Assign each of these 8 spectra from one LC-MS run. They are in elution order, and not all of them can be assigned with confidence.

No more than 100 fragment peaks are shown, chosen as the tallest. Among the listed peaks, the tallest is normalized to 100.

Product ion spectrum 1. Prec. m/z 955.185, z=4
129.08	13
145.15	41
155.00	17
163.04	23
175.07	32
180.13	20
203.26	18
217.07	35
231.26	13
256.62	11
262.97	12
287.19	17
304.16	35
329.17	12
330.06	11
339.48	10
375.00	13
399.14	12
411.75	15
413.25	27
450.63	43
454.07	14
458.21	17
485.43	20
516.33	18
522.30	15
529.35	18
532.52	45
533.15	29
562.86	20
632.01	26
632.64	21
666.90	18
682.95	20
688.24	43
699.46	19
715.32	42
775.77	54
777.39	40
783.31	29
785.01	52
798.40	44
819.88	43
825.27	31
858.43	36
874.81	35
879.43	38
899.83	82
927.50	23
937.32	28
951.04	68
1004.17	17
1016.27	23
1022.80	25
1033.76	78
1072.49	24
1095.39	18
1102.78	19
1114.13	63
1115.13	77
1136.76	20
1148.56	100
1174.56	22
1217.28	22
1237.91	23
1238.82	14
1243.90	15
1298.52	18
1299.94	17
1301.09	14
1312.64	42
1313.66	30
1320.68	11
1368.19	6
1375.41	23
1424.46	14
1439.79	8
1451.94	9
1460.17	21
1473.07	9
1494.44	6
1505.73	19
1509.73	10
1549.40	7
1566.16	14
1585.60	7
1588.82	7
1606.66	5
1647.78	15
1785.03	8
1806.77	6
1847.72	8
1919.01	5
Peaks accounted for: 175.07 is y1 or a2 | 203.26 is b2 | 304.16 is y2 or b3 | 375.00 is b4 | 450.63 is y7 2+ | 458.21 is b5-H2O | 533.15 is b6 | 798.40 is y13 2+ | 858.43 is y23 3+ | 899.83 is y7 or y15 2+ | 951.04 is y16 2+ | 1004.17 is y28 3+ | 1095.39 is y31 3+ | 1312.64 is b15-H2O | 1313.66 is b15-H2O 13C | 1505.73 is y28 2+ | 1549.40 is y29 2+
Ranking:
#1 SDTATGGESAGHATSSQEPSGCSDQRPAEDLNIRVER via the M+2 peak (90%)
Protein's organism: Homo sapiens

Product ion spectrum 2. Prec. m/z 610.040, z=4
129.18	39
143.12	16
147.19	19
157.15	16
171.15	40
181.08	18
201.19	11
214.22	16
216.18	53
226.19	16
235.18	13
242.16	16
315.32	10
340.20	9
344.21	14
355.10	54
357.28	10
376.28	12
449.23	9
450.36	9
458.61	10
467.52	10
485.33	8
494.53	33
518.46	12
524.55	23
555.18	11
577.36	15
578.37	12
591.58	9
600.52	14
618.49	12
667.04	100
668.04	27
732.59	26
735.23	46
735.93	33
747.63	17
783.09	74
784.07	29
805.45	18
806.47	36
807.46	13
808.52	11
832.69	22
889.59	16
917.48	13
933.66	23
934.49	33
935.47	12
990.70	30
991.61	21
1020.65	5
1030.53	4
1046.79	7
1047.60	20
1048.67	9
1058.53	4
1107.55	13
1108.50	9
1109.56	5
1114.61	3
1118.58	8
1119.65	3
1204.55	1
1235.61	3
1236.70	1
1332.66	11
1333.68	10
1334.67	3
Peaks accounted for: 129.18 is y1-H2O | 147.19 is y1 | 216.18 is b2 | 344.21 is b3 | 518.46 is y4 | 618.49 is y10 2+ | 667.04 is y11 2+ | 732.59 is y12 2+ | 783.09 is y13 2+ | 832.69 is y14 2+ | 889.59 is y15 2+ | 990.70 is y17 2+ | 1020.65 is y8 | 1046.79 is y18 2+ | 1107.55 is y9 | 1108.50 is y9 13C | 1235.61 is y10 | 1236.70 is y10 13C | 1332.66 is y11 | 1333.68 is y11 13C
Ranking:
#1 SQQLDSNVTMPKSEDEEGWKK via the M+1 peak (98%)
Calculated monoisotopic mass: 2435.1275 Da | Bonds covered: 13 of 20 | Protein's organism: Homo sapiens

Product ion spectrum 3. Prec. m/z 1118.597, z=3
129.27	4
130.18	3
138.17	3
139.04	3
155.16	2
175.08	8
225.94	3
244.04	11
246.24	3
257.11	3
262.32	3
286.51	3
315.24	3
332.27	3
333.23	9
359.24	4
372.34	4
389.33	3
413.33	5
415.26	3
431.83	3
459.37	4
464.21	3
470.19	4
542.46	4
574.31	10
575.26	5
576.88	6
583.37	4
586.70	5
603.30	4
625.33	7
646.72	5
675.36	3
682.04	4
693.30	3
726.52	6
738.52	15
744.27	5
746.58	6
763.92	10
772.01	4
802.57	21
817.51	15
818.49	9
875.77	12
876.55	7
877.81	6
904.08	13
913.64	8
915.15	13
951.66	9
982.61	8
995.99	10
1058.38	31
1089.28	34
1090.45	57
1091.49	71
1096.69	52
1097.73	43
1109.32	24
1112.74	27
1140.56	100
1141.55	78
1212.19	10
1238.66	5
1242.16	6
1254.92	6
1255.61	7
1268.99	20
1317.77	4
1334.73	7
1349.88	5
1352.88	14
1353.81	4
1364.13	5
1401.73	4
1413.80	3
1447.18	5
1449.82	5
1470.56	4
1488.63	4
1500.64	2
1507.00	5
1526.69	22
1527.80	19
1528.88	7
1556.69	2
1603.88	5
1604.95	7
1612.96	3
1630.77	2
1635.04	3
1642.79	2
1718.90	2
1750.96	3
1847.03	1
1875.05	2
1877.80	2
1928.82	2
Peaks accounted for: 155.16 is b2 | 244.04 is y2 | 372.34 is y3 | 459.37 is y4 | 576.88 is b10 2+ | 682.04 is b12 2+ | 738.52 is b13 2+ | 802.57 is b14 2+ | 817.51 is y8 | 818.49 is y8 13C | 875.77 is y17 2+ | 913.64 is y9-NH3 | 995.99 is y19 2+ | 1058.38 is b19 2+ | 1212.19 is b22 2+ | 1238.66 is y12 | 1268.99 is b23 2+ | 1352.88 is y13 | 1353.81 is y13 13C | 1449.82 is y14-H2O | 1877.80 is y18
Ranking:
#1 GPLRQTFTHNPLLQPGKDNPPNIPSSSSKPK via the M+1 peak (90%)
Calculated monoisotopic mass: 3351.7688 Da | Bonds covered: 12 of 30 | Protein's organism: Homo sapiens

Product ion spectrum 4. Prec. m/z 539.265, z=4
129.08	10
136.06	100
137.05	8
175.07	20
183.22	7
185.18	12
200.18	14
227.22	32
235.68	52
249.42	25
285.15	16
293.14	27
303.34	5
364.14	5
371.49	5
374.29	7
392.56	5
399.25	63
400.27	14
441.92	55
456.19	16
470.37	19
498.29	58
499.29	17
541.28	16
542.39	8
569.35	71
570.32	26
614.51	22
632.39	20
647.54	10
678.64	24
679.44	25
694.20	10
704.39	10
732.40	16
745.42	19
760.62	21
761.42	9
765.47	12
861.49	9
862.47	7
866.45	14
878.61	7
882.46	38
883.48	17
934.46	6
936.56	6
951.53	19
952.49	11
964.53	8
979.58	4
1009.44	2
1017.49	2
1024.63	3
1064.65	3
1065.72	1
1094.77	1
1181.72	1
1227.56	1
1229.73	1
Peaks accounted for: 129.08 is a1 | 136.06 is imm(Y) | 175.07 is y1 | 200.18 is b3 2+ | 285.15 is b2 | 303.34 is y2 | 374.29 is y3 | 399.25 is b3 | 400.27 is b3 13C | 441.92 is y7 2+ | 498.29 is b4 | 499.29 is b4 13C | 569.35 is b5 or b9 2+ | 632.39 is y5 | 647.54 is y10 2+ | 704.39 is a6 | 732.40 is b6 | 745.42 is y6 | 861.49 is b7 | 878.61 is y14 2+ | 882.46 is y7 | 883.48 is y7 13C | 1017.49 is y8 | 1024.63 is b8
Ranking:
#1 RQNVAYEYLC[+31.9898]HLEEAKR (40%)
#2 something else (60%)

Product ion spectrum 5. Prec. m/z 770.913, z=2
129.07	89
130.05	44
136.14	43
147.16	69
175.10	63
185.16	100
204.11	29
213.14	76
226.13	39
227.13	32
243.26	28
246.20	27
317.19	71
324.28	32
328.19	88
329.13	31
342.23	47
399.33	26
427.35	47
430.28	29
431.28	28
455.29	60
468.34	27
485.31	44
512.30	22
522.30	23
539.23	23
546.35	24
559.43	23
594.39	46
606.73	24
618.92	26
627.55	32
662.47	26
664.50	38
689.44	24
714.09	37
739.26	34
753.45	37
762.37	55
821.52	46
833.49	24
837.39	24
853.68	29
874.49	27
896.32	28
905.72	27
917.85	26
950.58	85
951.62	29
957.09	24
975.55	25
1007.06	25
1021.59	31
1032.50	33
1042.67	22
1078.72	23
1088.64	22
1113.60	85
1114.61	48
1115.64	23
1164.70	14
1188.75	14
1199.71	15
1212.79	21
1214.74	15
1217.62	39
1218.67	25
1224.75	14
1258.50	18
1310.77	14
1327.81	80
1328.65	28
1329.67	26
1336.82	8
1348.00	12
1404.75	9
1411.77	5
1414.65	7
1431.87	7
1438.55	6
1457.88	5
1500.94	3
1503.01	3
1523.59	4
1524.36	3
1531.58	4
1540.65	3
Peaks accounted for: 129.07 is y1-H2O | 136.14 is imm(Y) | 147.16 is y1 | 185.16 is a2 | 213.14 is b2 | 328.19 is b3 | 342.23 is y3-H2O | 399.33 is a4 | 427.35 is b4 | 431.28 is y4 | 594.39 is y5 | 664.50 is y11 2+ | 714.09 is y12 2+ | 821.52 is y7 | 833.49 is b7 | 950.58 is y8 | 951.62 is y8 13C | 1113.60 is y9 | 1114.61 is y9 13C | 1212.79 is y10 | 1310.77 is y11-NH3 | 1327.81 is y11 | 1328.65 is y11 13C
Ranking:
#1 IVDVYENLYAGRK via the M+1 peak (98%)
Calculated monoisotopic mass: 1538.8093 Da | Bonds covered: 10 of 12 | Protein's organism: Homo sapiens

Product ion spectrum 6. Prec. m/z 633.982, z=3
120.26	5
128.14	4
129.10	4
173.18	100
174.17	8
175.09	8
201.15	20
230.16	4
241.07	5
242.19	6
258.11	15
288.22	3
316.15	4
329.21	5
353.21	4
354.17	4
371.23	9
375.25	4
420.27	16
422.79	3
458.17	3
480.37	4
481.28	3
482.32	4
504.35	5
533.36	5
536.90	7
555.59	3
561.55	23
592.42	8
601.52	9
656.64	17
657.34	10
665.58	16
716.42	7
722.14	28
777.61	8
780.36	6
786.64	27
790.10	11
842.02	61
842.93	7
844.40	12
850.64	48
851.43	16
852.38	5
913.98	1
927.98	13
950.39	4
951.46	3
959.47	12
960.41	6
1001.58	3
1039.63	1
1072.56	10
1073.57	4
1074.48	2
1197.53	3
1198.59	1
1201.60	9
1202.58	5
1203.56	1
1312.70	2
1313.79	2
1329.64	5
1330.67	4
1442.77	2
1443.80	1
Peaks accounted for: 173.18 is a2 | 201.15 is b2 | 288.22 is y2 | 329.21 is b3 | 375.25 is y3 | 422.79 is y7 2+ | 458.17 is b4 | 480.37 is y8 2+ | 504.35 is y4 | 536.90 is y9 2+ | 592.42 is y10-H2O 2+ | 601.52 is y10 2+ | 656.64 is y11-H2O 2+ or y11-NH3 2+ | 665.58 is y11 2+ | 716.42 is y6 | 722.14 is y12 2+ | 777.61 is y13-H2O 2+ | 786.64 is y13 2+ | 844.40 is y7 | 850.64 is y14 2+ | 959.47 is y8 | 960.41 is y8 13C | 1072.56 is y9 | 1073.57 is y9 13C | 1201.60 is y10 | 1202.58 is y10 13C | 1329.64 is y11 | 1330.67 is y11 13C | 1442.77 is y12 | 1443.80 is y12 13C
Ranking:
#1 SIQEIQELDKDD(-h2o)ESLR (55%)
#2 SIQEIQELDKD(-h2o)DESLR (30%)
#3 something else (15%)
Positional isomers that this scan does not fully resolve.
Protein's organism: Homo sapiens

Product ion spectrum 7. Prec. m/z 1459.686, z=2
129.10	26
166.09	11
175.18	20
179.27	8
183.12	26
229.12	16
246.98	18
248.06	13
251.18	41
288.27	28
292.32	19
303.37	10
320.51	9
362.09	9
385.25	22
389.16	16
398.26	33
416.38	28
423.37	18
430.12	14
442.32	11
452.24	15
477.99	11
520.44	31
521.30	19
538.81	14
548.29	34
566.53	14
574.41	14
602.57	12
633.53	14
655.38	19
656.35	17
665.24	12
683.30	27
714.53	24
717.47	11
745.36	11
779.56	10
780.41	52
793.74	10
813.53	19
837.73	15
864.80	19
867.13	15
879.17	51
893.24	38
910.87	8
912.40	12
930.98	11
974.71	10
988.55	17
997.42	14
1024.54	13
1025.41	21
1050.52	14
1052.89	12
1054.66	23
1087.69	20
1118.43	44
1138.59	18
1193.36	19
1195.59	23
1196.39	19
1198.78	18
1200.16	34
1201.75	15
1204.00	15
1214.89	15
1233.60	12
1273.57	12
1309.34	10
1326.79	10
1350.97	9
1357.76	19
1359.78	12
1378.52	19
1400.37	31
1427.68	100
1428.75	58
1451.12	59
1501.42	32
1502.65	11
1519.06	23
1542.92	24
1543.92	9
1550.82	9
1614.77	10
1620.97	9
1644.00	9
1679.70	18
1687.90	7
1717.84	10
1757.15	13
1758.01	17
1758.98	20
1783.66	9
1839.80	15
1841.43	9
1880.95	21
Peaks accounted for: 175.18 is y1 | 292.32 is b2 | 303.37 is y2 | 398.26 is y3-H2O | 416.38 is y3 | 520.44 is b4 | 633.53 is y5 | 655.38 is a5 | 665.24 is b5-H2O | 683.30 is b5 | 714.53 is y12 2+ | 780.41 is y6 or b6 | 893.24 is y7 or b7 | 1024.54 is b8 | 1087.69 is y9 | 1118.43 is y19 2+ | 1201.75 is y10 | 1357.76 is b11-H2O | 1427.68 is y12 | 1428.75 is y12 13C | 1451.12 is precursor-NH3 2+ | 1542.92 is y13 | 1543.92 is y13 13C | 1644.00 is y14
Ranking:
#1 YKVEYPIMYSTDPENGHIFNCIQR via the M+1 peak (85%)
#2 something else (15%)
Protein's organism: Homo sapiens

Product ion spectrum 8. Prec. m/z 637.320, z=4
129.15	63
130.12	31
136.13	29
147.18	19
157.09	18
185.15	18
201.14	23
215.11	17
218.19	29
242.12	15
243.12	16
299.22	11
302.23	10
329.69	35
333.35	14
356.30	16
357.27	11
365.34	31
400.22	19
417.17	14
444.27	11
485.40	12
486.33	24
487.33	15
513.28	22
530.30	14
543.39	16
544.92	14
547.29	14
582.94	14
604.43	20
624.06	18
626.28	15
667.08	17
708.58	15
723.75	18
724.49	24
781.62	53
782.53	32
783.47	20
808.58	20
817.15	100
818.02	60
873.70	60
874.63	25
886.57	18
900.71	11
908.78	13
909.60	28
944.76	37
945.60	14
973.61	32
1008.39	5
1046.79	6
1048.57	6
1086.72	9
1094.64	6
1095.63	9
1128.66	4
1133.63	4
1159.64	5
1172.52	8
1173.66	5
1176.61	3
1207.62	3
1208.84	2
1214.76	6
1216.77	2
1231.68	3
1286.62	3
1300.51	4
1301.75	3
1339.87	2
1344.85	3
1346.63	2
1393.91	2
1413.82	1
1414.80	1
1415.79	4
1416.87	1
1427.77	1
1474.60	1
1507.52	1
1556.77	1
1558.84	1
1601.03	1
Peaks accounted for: 129.15 is y1-H2O | 147.18 is y1 | 201.14 is y2-NH3 | 215.11 is b2-NH3 | 218.19 is y2 | 329.69 is b6 2+ | 333.35 is y3 | 365.34 is b7 2+ | 400.22 is b4-NH3 | 417.17 is b4 | 444.27 is y4-NH3 | 513.28 is b5-NH3 | 530.30 is b5 | 582.94 is y16 3+ | 624.06 is y11 2+ or y18-H2O 3+ | 723.75 is y13 2+ | 781.62 is y14 2+ | 817.15 is y15 2+ | 873.70 is y16 2+ | 908.78 is y17 2+ | 944.76 is y18 2+ | 1008.39 is y19 2+ | 1427.77 is b14
Ranking:
#1 QCANLQAAIADAEQRGEMALKDAK via the M+1 peak (90%)

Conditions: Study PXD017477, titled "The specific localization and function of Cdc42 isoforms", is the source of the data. organism=Homo sapiens. GFP-Trap pull-down from transfected HEK cell lysates, on-bead trypsin/LysC digestion, C18 StageTip desalting; nanoLC C18 50 cm, 100 min gradient, Orbitrap Fusion with HCD and ion-trap MS/MS; Sequest HT/Proteome Discoverer search results (.msf). The peptides come from proteins digested with trypsin. Fragmentation was carried out by HCD, with Orbitrap Fusion as the instrument. Fragment masses are of low resolution, good to about 0.5 m/z.